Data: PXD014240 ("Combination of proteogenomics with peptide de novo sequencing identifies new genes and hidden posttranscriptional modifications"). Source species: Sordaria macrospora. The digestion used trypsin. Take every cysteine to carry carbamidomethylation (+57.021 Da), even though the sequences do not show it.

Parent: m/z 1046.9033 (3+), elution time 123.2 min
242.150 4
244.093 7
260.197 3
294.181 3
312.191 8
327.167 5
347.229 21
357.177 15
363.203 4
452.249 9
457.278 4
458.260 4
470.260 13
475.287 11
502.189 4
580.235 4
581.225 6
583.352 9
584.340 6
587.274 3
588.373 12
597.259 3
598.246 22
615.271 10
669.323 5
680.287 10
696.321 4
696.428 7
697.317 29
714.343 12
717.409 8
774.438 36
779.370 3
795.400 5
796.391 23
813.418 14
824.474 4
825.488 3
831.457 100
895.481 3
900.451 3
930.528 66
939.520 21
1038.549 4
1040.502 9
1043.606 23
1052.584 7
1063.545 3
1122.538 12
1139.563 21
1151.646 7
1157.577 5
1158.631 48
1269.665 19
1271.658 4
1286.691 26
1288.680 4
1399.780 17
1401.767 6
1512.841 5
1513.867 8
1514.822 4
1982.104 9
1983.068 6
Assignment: DNTNGLVVSGTVPLTSALLQDIVGGELQSLK
How sure: 99%
Modified residues: none | Error: +1.9 ppm | Bonds covered: 19 of 30 | Taxon: Sordaria macrospora | Neutral mass: 3137.688 Da
Fragment annotation:
- internal LQ, 242.150
- internal QD, 244.093
- y2, 260.197
- internal PLT-18, 294.181
- internal PLT, 312.191
- y3, 347.229
- internal LQD, 357.177
- y4-18, 457.278
- y4-17, 458.260
- internal LLQD, 470.260
- y4, 475.287
- b5, 502.189
- a6, 587.274
- y5, 588.373
- b6-18, 597.259
- b6-17, 598.246
- b6, 615.271
- b7-18, 696.321
- b7-17, 697.317
- b7, 714.343
- y6, 717.409
- y7, 774.438
- b8-18, 795.400
- b8-17, 796.391
- b8, 813.418
- y8, 831.457
- b9, 900.451
- y9, 930.528
- b11-18, 1040.502
- y10, 1043.606
- b12-18, 1139.563
- b12, 1157.577
- y11, 1158.631
- y12-17, 1269.665
- y12, 1286.691
- y13, 1399.780
- y14, 1512.841
- y19, 1982.104